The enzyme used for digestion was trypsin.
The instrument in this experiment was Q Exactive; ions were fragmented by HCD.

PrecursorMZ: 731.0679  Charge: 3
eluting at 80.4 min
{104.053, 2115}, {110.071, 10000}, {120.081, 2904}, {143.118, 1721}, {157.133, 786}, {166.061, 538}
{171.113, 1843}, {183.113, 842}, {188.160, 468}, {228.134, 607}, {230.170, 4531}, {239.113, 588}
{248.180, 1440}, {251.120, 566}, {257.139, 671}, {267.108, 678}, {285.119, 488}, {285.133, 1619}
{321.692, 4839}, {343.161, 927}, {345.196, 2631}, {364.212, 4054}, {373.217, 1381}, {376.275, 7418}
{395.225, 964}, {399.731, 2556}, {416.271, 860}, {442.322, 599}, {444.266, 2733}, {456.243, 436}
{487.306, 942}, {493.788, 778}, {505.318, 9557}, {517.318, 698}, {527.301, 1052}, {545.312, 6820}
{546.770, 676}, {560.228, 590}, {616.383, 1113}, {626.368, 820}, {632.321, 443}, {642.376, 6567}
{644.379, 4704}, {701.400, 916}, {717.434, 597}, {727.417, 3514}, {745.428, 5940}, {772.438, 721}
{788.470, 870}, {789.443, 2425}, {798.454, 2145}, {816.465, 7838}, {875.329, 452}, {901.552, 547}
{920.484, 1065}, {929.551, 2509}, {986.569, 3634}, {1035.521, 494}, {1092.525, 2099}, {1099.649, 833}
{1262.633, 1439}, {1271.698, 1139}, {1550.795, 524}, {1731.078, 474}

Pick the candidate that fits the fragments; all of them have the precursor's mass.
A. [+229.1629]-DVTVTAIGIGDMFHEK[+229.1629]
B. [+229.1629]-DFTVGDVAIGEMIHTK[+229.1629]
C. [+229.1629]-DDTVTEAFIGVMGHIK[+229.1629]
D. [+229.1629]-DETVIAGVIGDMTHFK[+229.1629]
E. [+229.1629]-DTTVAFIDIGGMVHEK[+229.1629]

A fits best.

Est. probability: 99%
Fragment assignments:
mz,ion
110.071,imm H
505.318,y2
816.465,b6
376.275,y1
545.312,b3
642.376,y3
745.428,b5
321.692,y3 2+
644.379,b4
230.170,tag ion
986.569,b8
727.417,b5-H2O
120.081,imm F
444.266,b2
345.196,b1
929.551,b7
789.443,y4
798.454,b6-H2O
104.053,imm M
1092.525,y7
171.113,int. IG
143.118,int. IG-CO
285.133,int. FH
1262.633,y9
1271.698,b11
616.383,a4
920.484,y5
527.301,b3-H2O
395.225,y4 2+
487.306,y2-H2O
343.161,int. GIGD
788.470,a6
416.271,a2
1099.649,b9
626.368,b4-H2O
517.318,a3
267.108,int. HE
546.770,y7 2+
257.139,int. FH-CO
228.134,int. GIG
717.434,a5
239.113,int. HE-CO
901.552,a7